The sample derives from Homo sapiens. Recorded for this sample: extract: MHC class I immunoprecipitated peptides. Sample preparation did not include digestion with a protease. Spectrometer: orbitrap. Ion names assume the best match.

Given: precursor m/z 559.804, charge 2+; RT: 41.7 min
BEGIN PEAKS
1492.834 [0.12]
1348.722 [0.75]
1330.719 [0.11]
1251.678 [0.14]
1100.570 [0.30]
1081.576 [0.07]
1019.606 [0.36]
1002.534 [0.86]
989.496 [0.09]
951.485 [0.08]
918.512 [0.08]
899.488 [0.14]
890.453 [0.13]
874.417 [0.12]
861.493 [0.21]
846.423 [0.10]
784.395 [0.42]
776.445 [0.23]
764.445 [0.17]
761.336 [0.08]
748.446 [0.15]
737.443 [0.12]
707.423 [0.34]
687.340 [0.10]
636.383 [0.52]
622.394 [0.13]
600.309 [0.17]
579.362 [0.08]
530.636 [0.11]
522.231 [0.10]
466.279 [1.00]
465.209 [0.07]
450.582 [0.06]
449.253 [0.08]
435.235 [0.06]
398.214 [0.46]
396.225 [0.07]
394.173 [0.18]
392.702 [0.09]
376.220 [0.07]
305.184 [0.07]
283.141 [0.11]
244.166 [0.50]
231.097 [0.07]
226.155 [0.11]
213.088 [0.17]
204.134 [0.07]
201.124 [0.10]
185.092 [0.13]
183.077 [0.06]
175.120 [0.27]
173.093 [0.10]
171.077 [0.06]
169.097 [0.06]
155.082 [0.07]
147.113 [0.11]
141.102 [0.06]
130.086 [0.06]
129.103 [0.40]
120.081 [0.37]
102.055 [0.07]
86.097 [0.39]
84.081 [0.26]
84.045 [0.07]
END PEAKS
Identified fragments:
Imm-E-H2O: 84.045
Imm-L/I: 86.097
a1: 102.055
a2: 173.093
y1: 175.120
b2-H2O: 183.077
int AGPG: 283.141
b5-H2O: 394.173
int PGAGL: 396.225
y4-NH3: 449.253
b6-H2O: 465.209
y4: 466.279
b7-H2O: 522.231
y5: 579.362
y6: 636.383
y7: 707.423
y8: 764.445
y9: 861.493
y10: 918.512
Possible sequences:
1. EAGPGAGLPPPR | 0.99
PTMs: none; Monoisotopic mass: 1117.5880 Da; Bonds covered: 8 of 11; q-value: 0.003; Taxon: Homo sapiens; Measured neutral mass: 1117.593 Da